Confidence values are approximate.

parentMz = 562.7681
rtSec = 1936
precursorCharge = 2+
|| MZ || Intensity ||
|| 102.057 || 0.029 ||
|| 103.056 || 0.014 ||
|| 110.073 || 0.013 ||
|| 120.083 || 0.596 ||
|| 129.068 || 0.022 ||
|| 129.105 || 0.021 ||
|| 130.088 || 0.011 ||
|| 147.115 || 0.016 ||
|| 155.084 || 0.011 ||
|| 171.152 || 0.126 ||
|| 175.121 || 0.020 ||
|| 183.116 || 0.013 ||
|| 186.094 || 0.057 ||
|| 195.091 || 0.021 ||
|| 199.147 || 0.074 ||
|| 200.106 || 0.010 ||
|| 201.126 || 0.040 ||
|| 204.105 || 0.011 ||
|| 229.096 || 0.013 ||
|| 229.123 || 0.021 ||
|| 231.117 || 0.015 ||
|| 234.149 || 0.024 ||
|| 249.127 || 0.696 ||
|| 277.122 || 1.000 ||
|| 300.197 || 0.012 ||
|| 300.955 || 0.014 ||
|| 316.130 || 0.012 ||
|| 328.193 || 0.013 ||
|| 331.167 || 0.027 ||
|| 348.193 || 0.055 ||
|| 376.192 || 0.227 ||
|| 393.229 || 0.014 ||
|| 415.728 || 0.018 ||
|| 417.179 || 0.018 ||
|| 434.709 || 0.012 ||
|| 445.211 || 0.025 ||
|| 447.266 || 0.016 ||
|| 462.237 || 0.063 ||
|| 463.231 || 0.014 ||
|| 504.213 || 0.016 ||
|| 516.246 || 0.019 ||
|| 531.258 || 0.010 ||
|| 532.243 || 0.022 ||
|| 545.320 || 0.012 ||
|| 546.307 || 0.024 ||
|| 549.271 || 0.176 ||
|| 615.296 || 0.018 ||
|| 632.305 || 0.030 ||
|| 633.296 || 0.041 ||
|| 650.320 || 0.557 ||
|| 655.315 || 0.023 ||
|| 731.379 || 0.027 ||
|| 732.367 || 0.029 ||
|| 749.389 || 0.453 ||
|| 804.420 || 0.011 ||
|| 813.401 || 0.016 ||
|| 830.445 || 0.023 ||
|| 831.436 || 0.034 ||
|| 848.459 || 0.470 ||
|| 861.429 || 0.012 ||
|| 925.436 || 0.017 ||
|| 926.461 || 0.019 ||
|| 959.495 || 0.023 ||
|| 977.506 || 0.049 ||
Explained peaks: none
Peptide call: unknown
Precursor neutral mass: 1123.522 Da

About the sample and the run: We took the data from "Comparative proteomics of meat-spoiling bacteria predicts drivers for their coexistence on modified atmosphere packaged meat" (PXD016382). Experimental condition: material: bacterial cells; medium: meat simulation medium; time: exponential growth phase. Protease: trypsin. The mass spectrometer used was Q Exactive HF-X, with HCD as the fragmentation method.